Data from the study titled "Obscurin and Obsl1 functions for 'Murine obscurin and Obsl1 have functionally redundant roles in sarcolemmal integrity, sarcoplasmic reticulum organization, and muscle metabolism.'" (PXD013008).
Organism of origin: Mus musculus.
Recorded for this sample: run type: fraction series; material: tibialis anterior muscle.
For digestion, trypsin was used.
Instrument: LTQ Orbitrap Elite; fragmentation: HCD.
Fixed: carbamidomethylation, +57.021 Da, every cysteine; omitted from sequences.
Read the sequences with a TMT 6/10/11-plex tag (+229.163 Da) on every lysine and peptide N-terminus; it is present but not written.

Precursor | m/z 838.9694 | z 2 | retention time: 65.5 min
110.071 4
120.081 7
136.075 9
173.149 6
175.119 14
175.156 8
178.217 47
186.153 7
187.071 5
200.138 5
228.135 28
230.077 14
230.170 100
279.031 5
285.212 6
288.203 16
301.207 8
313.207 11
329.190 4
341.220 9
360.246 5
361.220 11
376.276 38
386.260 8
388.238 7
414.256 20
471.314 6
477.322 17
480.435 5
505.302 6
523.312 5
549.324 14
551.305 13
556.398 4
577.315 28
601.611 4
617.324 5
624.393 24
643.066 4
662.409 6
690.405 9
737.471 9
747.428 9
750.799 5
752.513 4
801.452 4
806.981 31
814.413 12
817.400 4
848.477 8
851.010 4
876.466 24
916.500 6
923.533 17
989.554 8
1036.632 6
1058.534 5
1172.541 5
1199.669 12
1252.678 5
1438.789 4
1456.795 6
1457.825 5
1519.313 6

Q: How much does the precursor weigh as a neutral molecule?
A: Neutral mass: 1675.924 Da; formula: (m/z − 1.00728) × 2.

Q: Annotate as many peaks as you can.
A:
mz,ion
230.170,tag ion
376.276,y(1)
577.315,b(3)-CH4SO
624.393,y(3)
876.466,b(6)-CH4SO
414.256,b(2)-CH4SO
923.533,y(6)
477.322,y(2)
1199.669,y(8)
136.075,immonium Y
737.471,y(4)
120.081,immonium F
1036.632,y(7)

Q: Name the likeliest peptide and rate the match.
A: {"M[Oxidation]TYIGEIFTK": 0.99}

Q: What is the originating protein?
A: Serpin B6 (Serpinb6, Q60854), residues 210 to 219 (shared; other genes: 1).

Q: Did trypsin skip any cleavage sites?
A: No, none.